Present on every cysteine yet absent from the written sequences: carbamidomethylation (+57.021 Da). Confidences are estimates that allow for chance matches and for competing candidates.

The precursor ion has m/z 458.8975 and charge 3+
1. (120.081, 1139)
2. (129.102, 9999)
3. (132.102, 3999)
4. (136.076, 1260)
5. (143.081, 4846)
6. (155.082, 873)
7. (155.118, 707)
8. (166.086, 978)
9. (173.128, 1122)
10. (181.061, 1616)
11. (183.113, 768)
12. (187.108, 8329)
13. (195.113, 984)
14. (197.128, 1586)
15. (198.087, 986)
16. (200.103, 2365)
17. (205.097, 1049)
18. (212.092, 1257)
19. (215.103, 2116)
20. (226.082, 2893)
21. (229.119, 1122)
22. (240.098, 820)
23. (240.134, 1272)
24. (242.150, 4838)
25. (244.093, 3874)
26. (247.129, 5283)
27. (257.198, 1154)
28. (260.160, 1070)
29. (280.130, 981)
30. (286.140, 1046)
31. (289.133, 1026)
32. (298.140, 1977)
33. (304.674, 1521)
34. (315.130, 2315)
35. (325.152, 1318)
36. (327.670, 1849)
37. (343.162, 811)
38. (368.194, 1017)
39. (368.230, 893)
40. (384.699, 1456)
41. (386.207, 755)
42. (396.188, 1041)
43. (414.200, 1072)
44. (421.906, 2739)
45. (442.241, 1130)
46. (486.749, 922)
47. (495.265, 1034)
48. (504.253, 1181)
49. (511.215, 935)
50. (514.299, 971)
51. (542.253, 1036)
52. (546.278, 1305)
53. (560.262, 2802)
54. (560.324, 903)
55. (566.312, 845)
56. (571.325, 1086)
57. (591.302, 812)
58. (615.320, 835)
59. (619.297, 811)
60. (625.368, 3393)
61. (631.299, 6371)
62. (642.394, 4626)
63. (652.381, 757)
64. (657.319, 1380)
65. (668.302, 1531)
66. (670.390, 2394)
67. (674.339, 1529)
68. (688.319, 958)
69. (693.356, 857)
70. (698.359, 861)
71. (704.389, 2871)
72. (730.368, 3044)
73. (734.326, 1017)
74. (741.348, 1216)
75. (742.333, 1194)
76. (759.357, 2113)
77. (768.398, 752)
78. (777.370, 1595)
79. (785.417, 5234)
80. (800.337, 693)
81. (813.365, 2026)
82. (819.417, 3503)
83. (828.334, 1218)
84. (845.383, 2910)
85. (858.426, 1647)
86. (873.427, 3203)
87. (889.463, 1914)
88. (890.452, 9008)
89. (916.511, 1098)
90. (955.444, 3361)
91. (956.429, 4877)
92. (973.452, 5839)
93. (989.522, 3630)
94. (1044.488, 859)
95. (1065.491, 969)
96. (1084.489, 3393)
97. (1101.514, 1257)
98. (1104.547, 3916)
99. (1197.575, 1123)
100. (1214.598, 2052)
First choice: AAQDVADRCKQL (secure, 99%)
PTMs: only the fixed ones | Calculated mass: 1373.6721 Da | From protein: Small ribosomal subunit protein uS11 (rps-14, P48150) | Species: Caenorhabditis elegans | Measured neutral mass: 1373.671 Da | Order taken from the database: C9-K10
Explained peaks:
y1: 132.102
b2: 143.081
y2-H2O: 242.150
y2: 260.160
b8^2: 414.200
y8-NH3^2: 486.749
y8^2: 495.265
y5: 704.389
y6: 819.417
y7-NH3: 873.427
y7: 890.452
y8: 989.522
y9: 1104.547
y10-H2O: 1214.598

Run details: The analysed material came from Caenorhabditis elegans. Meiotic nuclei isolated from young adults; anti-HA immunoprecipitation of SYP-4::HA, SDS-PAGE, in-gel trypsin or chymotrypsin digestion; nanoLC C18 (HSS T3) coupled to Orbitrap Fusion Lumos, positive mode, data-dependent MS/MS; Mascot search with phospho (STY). The sample: strain: syp-4::ha(ie29); gfp::cosa-1(meIs8); genotype: HA-tagged SYP-4, GFP-tagged COSA-1; material: meiotic nuclei from germline; time: young adult (48 hours after L1); medium: peptone-enriched nematode growth medium with E. coli OP50; treatment: bait: anti-HA antibody (SYP-4::HA); extract: anti-HA immunoprecipitation, in-gel digestion. Enzyme: chymotrypsin.